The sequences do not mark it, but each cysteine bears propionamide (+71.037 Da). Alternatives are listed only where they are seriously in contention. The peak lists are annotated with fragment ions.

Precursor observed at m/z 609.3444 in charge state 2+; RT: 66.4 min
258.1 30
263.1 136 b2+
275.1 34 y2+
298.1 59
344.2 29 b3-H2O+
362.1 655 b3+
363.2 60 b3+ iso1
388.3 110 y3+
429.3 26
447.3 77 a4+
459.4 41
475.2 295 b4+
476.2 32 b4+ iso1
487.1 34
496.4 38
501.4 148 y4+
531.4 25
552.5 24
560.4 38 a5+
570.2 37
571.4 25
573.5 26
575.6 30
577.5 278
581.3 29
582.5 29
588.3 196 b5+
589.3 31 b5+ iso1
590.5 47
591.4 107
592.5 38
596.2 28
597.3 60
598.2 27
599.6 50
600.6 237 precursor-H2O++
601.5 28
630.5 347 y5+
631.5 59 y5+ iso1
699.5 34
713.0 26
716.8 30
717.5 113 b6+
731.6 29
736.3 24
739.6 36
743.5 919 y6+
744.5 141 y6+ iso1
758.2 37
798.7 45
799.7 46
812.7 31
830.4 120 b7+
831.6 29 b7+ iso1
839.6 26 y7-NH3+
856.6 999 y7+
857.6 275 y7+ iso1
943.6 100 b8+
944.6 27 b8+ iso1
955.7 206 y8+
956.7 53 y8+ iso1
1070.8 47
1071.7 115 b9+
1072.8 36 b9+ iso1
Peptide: M(ox)DVILELLQK
Conf.: 99%
Modifications: oxidation on M1 | Molecular formula: C54H96N12O17S | Matched intensity: 79% | Bonds covered: 8 of 9

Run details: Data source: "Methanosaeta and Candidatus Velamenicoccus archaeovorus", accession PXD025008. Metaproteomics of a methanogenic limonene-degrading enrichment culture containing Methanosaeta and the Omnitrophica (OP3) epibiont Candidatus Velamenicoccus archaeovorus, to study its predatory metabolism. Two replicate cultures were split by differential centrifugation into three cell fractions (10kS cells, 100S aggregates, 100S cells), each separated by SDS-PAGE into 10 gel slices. Sample details: run type: fraction series; organism: Methanosaeta and Candidatus Velamenicoccus archaeovorus (enrichment culture); material: cells; medium: methanogenic medium with limonene as carbon source; fraction: gel slice 10. The sample was digested using trypsin. How were the spectra acquired? On LTQ Orbitrap Velos, using CID. MS2 resolution: low (0.5 m/z tolerance).